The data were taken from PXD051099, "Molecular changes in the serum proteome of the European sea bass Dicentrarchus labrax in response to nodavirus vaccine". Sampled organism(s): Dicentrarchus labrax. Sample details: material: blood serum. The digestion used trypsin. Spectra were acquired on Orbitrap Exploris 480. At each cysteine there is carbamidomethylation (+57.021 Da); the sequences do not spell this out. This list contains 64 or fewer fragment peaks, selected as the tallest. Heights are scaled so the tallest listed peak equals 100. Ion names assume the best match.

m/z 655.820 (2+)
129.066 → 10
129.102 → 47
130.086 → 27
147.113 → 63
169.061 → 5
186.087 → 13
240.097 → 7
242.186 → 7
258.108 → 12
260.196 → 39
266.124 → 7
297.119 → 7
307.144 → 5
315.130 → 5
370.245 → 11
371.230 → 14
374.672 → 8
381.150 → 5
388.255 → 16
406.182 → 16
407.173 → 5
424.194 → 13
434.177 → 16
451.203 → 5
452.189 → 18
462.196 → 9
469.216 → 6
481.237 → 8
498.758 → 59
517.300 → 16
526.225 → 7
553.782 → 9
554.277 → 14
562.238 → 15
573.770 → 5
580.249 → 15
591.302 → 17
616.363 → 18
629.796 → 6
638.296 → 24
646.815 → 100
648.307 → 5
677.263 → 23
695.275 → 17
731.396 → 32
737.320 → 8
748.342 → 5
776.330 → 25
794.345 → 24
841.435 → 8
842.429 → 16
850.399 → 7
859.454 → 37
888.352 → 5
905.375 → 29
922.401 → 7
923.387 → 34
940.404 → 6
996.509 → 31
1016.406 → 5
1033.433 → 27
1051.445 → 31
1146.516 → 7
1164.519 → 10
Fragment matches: 147.113 (y1 +K); 260.196 (y2 +L); 388.255 (y3 +Q); 517.300 (y4 +E); 616.363 (y5 +V); 731.396 (y6 +D); 859.454 (y7 +Q); 996.509 (y8 +H); 498.758 (y8²⁺); 591.302 (y10²⁺ +GQ); 315.130 (b3 +EGQ); 452.189 (b4 +H); 580.249 (b5 +Q); 695.275 (b6 +D); 794.345 (b7 +V); 923.387 (b8 +E); 462.196 (b8²⁺); 1051.445 (b9 +Q); 526.225 (b9²⁺); 1164.519 (b10 +L); 129.102 (y1-H2O); 130.086 (y1-NH3); 242.186 (y2-H2O); 370.245 (y3-H2O); 371.230 (y3-NH3); 841.435 (y7-H2O); 842.429 (y7-NH3); 553.782 (y9-H2O²⁺); 554.277 (y9-NH3²⁺); 169.061 (b2-H2O); 297.119 (b3-H2O); 434.177 (b4-H2O); 562.238 (b5-H2O); 677.263 (b6-H2O); 776.330 (b7-H2O); 905.375 (b8-H2O); 1033.433 (b9-H2O); 1146.516 (b10-H2O); 573.770 (b10-H2O²⁺); 424.194 (a4); 646.815 (precursor-H2O²⁺); 186.087 (internal GQ); 240.097 (internal EQ-H2O); 258.108 (internal EQ); 266.124 (internal QH); 381.150 (internal HQD); 451.203 (internal GQHQ)
Sequence: EGQHQDVEQLK
Posterior probability: 0.99
Competing matches: none found
PTMs: none; Calculated monoisotopic mass: 1309.6262 Da; Matched intensity: 88%; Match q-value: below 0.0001; Protein: Saxitoxin and tetrodotoxin-binding protein 1 (A0A8C4IPC3); Location: 154-164; Neutral mass: 1309.625 Da; Order not fixed by the main ion series: G2-Q3